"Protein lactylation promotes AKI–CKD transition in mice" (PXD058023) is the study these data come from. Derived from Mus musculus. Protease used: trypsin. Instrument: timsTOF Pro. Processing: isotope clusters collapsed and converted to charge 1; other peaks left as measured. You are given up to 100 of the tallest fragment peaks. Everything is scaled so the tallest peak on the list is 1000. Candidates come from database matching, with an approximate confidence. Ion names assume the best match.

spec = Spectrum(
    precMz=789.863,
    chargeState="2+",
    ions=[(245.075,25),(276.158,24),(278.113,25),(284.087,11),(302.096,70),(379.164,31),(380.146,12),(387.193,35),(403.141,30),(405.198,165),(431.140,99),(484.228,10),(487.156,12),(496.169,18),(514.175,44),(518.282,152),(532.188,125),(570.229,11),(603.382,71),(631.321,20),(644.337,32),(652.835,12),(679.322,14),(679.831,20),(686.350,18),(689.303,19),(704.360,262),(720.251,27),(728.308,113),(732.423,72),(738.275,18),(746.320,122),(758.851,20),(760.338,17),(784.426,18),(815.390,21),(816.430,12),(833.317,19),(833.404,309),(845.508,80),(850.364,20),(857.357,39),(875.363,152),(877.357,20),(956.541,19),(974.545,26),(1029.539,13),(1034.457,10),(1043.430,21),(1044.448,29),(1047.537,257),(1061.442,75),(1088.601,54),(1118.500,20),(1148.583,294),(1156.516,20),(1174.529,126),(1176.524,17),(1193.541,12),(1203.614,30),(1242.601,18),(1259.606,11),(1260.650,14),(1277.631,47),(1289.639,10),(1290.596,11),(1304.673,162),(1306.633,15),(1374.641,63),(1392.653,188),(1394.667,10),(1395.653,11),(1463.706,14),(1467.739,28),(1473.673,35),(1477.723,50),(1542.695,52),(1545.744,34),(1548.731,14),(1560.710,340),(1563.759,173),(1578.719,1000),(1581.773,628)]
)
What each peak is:
245.08: internal-DE
276.16: y2
284.09: b3-H2O
302.10: b3
405.20: y3
431.14: b4
514.18: b5-H2O
518.28: y4
532.19: b5
686.35: y5-H2O
704.36: y5
728.31: b6-H2O
746.32: b6
815.39: y6-H2O
833.40: y6
857.36: b7-H2O
875.36: b7
1043.43: b8-H2O
1047.54: y7
1061.44: b8
1148.58: y8
1156.52: b9-H2O
1174.53: b9
1259.61: y9-H2O
1277.63: y9
1374.64: y10-H2O
1392.65: y10
1578.72: precursor
Sequences that fit:
1. DADETK[hydroxyisobutyryl]EWIEEK (0.90)
Modified residues: hydroxyisobutyrylation on K6; Chemical formula: C68H103N15O28; Calculated monoisotopic mass: 1577.7097 Da; Backbone bonds with an ion: 9 of 11; Source protein: Spectrin alpha chain, non-erythrocytic 1 (Sptan1, P16546); Observed mass: 1577.711 Da